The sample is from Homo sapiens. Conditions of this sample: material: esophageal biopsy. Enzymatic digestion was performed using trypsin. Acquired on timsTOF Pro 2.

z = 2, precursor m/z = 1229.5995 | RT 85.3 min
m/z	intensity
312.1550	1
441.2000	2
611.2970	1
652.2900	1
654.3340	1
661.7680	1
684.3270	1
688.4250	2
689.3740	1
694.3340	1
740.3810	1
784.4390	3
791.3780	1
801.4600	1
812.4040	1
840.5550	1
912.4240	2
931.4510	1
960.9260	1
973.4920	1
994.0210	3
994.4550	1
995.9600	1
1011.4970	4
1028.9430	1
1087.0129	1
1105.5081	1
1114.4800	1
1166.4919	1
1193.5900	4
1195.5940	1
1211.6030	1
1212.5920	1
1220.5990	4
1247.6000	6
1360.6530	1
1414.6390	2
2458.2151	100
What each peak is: b7 (684.3270); b9 (912.4240); b10 (1011.4970); b12-H2O (1193.5900); b12 (1211.6030); p-H2O(2+) (1220.5990); y11 (1247.6000); y12 (1360.6530)
Rank 1: AEVTAPDVEVSLPSM(+15.99)EVDVQAQK
How sure: 60%
Next best: anything else - 40%